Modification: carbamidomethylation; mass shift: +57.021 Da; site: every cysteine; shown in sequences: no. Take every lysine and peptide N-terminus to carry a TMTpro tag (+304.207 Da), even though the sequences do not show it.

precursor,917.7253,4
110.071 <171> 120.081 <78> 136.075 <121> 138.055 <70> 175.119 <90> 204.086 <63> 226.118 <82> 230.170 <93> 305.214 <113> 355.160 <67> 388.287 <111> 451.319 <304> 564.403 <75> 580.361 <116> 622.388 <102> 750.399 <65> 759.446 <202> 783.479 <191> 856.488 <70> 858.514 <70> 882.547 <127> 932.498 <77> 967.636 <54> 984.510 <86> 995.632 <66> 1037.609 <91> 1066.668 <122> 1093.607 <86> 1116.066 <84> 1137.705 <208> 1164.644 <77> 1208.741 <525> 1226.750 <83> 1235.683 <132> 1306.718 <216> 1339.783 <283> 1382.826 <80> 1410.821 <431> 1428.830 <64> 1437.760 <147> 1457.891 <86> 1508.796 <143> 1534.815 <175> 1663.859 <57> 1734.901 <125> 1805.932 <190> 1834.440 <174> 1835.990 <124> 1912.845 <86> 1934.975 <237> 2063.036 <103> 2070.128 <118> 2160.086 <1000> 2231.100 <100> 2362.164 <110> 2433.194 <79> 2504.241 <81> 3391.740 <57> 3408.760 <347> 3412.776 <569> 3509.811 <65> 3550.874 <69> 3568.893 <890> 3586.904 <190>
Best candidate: VRPGS(ph)VLAAAMAPQEAAEPVRDVSWDEK (confidence 0.99)
Monoisotopic mass: 3666.8726 Da
Error: -0.1 ppm
Bond coverage: 15 of 27
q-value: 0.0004
Organism: Rattus norvegicus
Neutral mass: 3666.872 Da
Peaks accounted for: 226.12 (internal-PQ), 305.21 (intact tag), 355.16 (internal-PQE), 451.32 (y1), 580.36 (y2), 783.48 (b5-H3PO4), 882.55 (b6-H3PO4), 995.63 (b7-H3PO4), 1066.67 (b8-H3PO4), 1093.61 (b7), 1116.07 (b19++), 1137.71 (b9-H3PO4), 1164.64 (b8), 1208.74 (b10-H3PO4), 1235.68 (b9), 1306.72 (b10), 1339.78 (b11-H3PO4), 1410.82 (b12-H3PO4), 1437.76 (b11), 1508.80 (b12), 1534.82 (y10), 1663.86 (y11), 1734.90 (y12), 1805.93 (y13), 1834.44 (precursor++), 1934.98 (y14), 2063.04 (y15), 2160.09 (y16), 2231.10 (b19), 2362.16 (y18), 2433.19 (y19), 2504.24 (y20)

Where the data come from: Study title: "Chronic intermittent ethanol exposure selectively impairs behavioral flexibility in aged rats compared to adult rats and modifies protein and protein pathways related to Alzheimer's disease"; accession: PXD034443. Taxon: Rattus norvegicus. The sample: material: hippocampus; time: aged (70 weeks old at start); extract: phosphopeptide enrichment; tmt mix: ethanol gavage and water gavage rats; fraction: 4. Enzyme used for proteolysis: trypsin. Instrument: Q Exactive HF.